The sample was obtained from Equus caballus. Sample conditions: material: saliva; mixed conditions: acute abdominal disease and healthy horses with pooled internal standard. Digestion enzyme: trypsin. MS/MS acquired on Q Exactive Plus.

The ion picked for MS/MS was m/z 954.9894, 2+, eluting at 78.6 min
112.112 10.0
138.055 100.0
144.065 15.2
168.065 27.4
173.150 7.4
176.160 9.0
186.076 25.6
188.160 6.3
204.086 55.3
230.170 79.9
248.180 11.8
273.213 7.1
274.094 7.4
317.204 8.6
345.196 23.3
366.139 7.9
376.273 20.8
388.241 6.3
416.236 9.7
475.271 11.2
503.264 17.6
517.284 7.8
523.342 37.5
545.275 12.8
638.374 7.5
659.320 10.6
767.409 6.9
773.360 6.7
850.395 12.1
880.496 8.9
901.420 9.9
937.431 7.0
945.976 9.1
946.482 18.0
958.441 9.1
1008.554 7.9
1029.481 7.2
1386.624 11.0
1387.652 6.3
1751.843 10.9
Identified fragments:
230.17	whole tag
317.20	a1
345.20	b1
376.27	y1
388.24	a2
416.24	b2
517.28	a3
523.34	y2
545.28	b3
638.37	y3
659.32	b4
767.41	y4
773.36	b5
880.50	y5
901.42	b6
945.98	parent-H2O++
946.48	parent-NH3++
958.44	b7
1008.55	y7
1029.48	b8
1386.62	b11
Sequence: [TMT6plex]-DAENNQGALEDFK[TMT6plex] (0.99)
Monoisotopic mass: 1907.9631 Da
Mass error: +0.6 ppm
Intensity explained: 47%
Bond coverage: 12 of 12
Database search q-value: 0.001
Protein: Lipocalin 1 (LCN1, A0A3Q2H6B9)
Protein's organism: Equus caballus